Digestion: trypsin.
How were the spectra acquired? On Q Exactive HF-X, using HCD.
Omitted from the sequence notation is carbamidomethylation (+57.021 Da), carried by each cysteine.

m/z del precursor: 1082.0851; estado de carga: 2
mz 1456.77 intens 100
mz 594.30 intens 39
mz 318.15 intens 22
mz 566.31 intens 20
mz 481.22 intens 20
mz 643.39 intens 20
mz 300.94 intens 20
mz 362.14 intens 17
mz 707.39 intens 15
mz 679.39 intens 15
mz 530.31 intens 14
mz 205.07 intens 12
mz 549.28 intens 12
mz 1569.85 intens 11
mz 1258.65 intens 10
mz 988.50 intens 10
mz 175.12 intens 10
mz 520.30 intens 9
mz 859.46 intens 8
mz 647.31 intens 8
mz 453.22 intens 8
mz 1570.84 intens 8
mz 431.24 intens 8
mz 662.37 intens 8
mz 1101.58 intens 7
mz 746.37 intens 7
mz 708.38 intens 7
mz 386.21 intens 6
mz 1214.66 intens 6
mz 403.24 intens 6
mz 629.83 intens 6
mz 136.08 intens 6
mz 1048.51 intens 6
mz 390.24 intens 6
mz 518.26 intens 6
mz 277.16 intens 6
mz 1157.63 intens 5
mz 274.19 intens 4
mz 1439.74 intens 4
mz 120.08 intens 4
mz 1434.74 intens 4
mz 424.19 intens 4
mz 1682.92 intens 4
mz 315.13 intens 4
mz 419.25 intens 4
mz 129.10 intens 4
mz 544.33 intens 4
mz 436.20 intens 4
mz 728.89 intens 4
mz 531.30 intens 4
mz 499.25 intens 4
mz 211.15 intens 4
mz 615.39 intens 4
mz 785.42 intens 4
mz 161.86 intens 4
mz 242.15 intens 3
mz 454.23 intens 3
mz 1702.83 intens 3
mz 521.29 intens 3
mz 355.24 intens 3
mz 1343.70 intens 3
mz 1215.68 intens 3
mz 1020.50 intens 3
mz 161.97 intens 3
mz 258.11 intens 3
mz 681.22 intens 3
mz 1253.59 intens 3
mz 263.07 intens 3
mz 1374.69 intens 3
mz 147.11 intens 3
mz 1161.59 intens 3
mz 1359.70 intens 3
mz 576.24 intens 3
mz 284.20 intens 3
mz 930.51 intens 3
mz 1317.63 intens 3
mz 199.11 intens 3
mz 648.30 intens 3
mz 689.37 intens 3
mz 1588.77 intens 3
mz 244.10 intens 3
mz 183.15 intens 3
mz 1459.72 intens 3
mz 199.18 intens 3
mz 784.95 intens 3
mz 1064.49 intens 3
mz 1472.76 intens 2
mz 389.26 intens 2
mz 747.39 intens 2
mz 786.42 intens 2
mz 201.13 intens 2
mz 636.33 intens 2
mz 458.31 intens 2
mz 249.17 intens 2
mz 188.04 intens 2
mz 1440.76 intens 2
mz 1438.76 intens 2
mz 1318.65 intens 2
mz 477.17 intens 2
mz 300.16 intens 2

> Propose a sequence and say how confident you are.
GM(ox)LYLIPTPIGNLEDMTIR [0.90]

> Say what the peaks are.
y13 1456.77 | b5 594.30 | b3 318.15 | a5 566.31 | b4 481.22 | b6-CH4SO 643.39 | b6 707.39 | a6 679.39 | b5-CH4SO 530.31 | b2 205.07 | y14 1569.85 | y11 1258.65 | y1 175.12 | y4 520.30 | y7-H2O 859.46 | a4 453.22 | y6-H2O 746.37 | y11^2 629.83 | immonium Y 136.08 | y9 1048.51 | LYL internal 390.24 | LY internal 277.16 | y13-NH3 1439.74 | M(ox)LY internal 424.19 | y15 1682.92 | y13^2 728.89 | IP internal 211.15 | y14^2 785.42 | y12 1359.70 | PT internal 199.11 | b6-H2O 689.37 | IP-CO internal 183.15 | y3 389.26 | b7-H2O 786.42 | LY-CO internal 249.17 | y13-H2O 1438.76 | EDMT internal 477.17

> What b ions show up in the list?
b2, b3, b4, b5 and b6.

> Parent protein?
Ribosomal RNA small subunit methyltransferase I (rsmI, A0AAW9JRN8, Carnobacterium maltaromaticum), residues 13 to 31.